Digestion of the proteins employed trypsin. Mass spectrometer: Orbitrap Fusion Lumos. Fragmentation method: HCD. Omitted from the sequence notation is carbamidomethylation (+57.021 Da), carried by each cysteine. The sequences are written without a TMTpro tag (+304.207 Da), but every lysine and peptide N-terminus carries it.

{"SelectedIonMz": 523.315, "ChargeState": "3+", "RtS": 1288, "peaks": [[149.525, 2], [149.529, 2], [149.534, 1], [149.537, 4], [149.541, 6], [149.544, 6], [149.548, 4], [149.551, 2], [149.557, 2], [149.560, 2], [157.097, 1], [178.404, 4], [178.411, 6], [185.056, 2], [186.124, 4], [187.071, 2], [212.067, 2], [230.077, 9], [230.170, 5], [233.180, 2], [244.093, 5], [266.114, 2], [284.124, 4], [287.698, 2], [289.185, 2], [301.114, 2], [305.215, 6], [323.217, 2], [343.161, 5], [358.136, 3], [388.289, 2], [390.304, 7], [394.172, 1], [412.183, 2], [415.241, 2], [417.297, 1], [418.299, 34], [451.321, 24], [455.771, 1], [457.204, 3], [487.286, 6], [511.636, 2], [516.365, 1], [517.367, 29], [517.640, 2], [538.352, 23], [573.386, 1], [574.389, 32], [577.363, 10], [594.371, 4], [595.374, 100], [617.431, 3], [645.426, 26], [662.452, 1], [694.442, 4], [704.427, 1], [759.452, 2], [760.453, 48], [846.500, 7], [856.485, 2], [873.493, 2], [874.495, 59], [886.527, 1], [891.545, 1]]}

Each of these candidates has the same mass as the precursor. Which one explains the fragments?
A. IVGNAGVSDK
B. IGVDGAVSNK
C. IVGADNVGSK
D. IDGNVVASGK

Best fit: C

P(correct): 99%
Marked peaks:
y1 451.321
y2 538.352
y3 595.374
y4 694.442
b1 418.299
b2 517.367
b3 574.389
b4 645.426
b5 760.453
b6 874.495
y3-H2O 577.363
y3-H2O^2 289.185
b6-H2O 856.485
a1 390.304
a4 617.431
a6 846.500
precursor-NH3^3 517.640
internal VG 157.097
internal AD 187.071
internal DN 230.077
internal GAD 244.093
internal ADN 301.114
internal VGAD 343.161
internal GADN 358.136
intact tag 305.215